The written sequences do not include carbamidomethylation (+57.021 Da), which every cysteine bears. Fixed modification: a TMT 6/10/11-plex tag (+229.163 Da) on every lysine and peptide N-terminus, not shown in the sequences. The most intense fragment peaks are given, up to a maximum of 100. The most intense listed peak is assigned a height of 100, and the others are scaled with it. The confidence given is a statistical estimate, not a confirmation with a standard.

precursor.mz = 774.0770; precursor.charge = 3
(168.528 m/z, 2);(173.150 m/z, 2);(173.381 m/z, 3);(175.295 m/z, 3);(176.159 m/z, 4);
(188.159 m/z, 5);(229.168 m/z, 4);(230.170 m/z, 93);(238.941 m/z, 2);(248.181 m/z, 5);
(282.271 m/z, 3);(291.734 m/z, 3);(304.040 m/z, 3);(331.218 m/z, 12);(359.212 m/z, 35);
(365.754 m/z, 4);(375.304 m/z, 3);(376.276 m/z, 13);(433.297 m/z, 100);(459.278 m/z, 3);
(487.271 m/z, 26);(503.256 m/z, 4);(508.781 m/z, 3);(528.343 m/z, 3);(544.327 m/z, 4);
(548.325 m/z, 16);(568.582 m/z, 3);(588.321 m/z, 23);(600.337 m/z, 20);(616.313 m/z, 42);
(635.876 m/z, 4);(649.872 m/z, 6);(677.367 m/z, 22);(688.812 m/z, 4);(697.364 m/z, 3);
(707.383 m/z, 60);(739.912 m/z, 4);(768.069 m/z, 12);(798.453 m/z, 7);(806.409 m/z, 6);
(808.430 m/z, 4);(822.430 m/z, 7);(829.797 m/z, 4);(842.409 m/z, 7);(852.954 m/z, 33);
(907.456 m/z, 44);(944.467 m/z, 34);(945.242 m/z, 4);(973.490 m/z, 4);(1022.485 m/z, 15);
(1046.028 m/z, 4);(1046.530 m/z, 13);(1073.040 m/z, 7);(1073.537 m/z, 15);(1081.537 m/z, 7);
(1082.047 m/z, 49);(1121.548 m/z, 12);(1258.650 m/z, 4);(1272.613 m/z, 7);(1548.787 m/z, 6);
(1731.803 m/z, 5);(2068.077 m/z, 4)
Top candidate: EQEPEKVDTEEDGK
Confidence in the match: firm, 99%
Lower-ranked matches: nothing close
Monoisotopic mass: 2319.2050 Da | Mass error: +1.8 ppm | Cleavages seen: 12 of 13 | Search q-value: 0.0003 | Organism: Homo sapiens | Measured neutral mass: 2319.209 Da | Order taken from the database: P4-E5
Fragment matches: 230.17 [cleaved tag]; 331.22 [a1]; 359.21 [b1]; 376.28 [y1]; 433.30 [y2]; 459.28 [a2]; 487.27 [b2]; 548.33 [y3]; 588.32 [a3]; 600.34 [b6^2+]; 616.31 [b3]; 649.87 [b7^2+]; 677.37 [y4]; 707.38 [b8^2+]; 739.91 [y9^2+]; 768.07 [parent-H2O^3+]; 798.45 [internal PEKVD]; 806.41 [y5]; 822.43 [b10^2+]; 842.41 [b5]; 852.95 [y11^2+]; 907.46 [y6]; 944.47 [b12^2+]; 1022.49 [y7]; 1121.55 [y8]

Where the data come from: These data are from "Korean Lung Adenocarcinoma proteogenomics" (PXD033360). The origin of the sample is Homo sapiens. Sample conditions: material: lung tissue; clinical group: never-smoker lung adenocarcinoma without EGFR or ALK alteration; extract: tryptic peptides, high-pH reversed-phase fraction, global proteome; fraction: 22. The peptides come from proteins digested with trypsin. The instrument in this experiment was Q Exactive; ions were fragmented by HCD.